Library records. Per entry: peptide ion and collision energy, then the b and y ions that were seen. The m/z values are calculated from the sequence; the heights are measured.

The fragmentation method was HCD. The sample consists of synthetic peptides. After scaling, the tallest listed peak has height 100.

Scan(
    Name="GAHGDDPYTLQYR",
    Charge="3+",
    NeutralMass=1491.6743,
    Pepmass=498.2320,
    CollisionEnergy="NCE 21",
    mz=np.array([129.066, 175.119, 233.624, 266.125, 277.104, 290.166, 325.630, 338.182, 340.690, 407.162, 422.222, 438.173, 457.686, 466.241, 470.748, 514.228, 553.200, 579.325, 650.253, 680.373, 813.316, 843.436, 914.364]),
    i=np.array([1, 4, 2, 3, 1, 12, 31, 19, 22, 17, 2, 2, 28, 56, 5, 4, 32, 58, 45, 100, 28, 6, 7]),
    label=["b(2)", "y(1)", "y(3)²⁺", "b(3)", "b(6)²⁺", "y(4)²⁺", "b(7)²⁺", "y(2)", "y(5)²⁺", "b(8)²⁺", "y(6)²⁺", "b(5)", "b(9)²⁺", "y(3)", "y(7)²⁺", "b(10)²⁺", "b(6)", "y(4)", "b(7)", "y(5)", "b(8)", "y(6)", "b(9)"]
)

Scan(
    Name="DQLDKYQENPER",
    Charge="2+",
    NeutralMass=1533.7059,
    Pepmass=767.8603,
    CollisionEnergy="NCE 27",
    mz=np.array([175.119, 244.093, 304.162, 357.177, 401.214, 472.204, 515.257, 532.262, 589.775, 600.299, 644.300, 646.318, 710.347, 763.362, 772.358, 891.421, 935.422, 1020.463, 1063.517, 1134.506, 1178.544, 1291.628, 1360.602]),
    i=np.array([19, 86, 1, 17, 33, 21, 37, 30, 24, 6, 26, 53, 75, 19, 58, 8, 100, 14, 36, 12, 56, 26, 6]),
    label=["y(1)", "b(2)", "y(2)", "b(3)", "y(3)", "b(4)", "y(4)", "y(8)²⁺", "y(9)²⁺", "b(5)", "y(5)", "y(10)²⁺", "y(11)²⁺", "b(6)", "y(6)", "b(7)", "y(7)", "b(8)", "y(8)", "b(9)", "y(9)", "y(10)", "b(11)"]
)

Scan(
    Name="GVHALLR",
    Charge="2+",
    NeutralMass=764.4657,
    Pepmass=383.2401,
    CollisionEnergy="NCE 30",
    mz=np.array([157.097, 175.119, 288.203, 294.156, 305.195, 354.729, 365.193, 401.287, 472.324, 478.277, 591.361, 609.383]),
    i=np.array([2, 7, 3, 11, 100, 4, 3, 12, 43, 2, 1, 17]),
    label=["b(2)", "y(1)", "y(2)", "b(3)", "y(5)²⁺", "y(6)²⁺", "b(4)", "y(3)", "y(4)", "b(5)", "b(6)", "y(5)"]
)

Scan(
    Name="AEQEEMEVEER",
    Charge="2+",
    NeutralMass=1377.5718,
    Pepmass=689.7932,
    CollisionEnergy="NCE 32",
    mz=np.array([175.119, 201.087, 304.162, 329.146, 396.681, 433.204, 458.188, 532.273, 587.231, 661.315, 792.356, 921.398, 1050.441, 1178.499]),
    i=np.array([36, 58, 35, 29, 4, 57, 15, 63, 8, 75, 100, 93, 94, 31]),
    label=["y(1)", "b(2)", "y(2)", "b(3)", "y(6)²⁺", "y(3)", "b(4)", "y(4)", "b(5)", "y(5)", "y(6)", "y(7)", "y(8)", "y(9)"]
)

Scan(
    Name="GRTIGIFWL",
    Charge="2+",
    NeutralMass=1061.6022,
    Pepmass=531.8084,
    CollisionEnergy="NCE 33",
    mz=np.array([132.102, 214.130, 315.178, 318.181, 373.221, 428.262, 465.250, 466.261, 485.283, 598.367, 745.436, 931.515]),
    i=np.array([10, 1, 1, 15, 1, 2, 1, 5, 6, 37, 100, 16]),
    label=["y(1)", "b(2)", "b(3)", "y(2)", "b(7)²⁺", "b(4)", "y(3)", "b(8)²⁺", "b(5)", "b(6)", "b(7)", "b(8)"]
)

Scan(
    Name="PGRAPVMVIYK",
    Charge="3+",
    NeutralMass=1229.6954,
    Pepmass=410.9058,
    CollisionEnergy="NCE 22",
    mz=np.array([147.113, 191.614, 240.140, 261.668, 289.674, 310.176, 311.183, 327.188, 355.194, 382.220, 404.729, 423.260, 460.767, 461.271, 479.272, 522.329, 538.818, 542.802, 567.329, 578.341, 653.369, 709.381, 752.438, 808.450, 849.490, 921.534]),
    i=np.array([40, 5, 41, 13, 92, 54, 10, 19, 64, 11, 96, 64, 28, 43, 4, 79, 4, 5, 100, 79, 91, 45, 7, 33, 2, 17]),
    label=["y(1)", "b(4)²⁺", "b(5)²⁺", "y(4)²⁺", "b(6)²⁺", "y(2)", "b(3)", "y(5)²⁺", "b(7)²⁺", "b(4)", "b(8)²⁺", "y(3)", "y(8)²⁺", "b(9)²⁺", "b(5)", "y(4)", "y(9)²⁺", "b(10)²⁺", "y(10)²⁺", "b(6)", "y(5)", "b(7)", "y(6)", "b(8)", "y(7)", "b(9)"]
)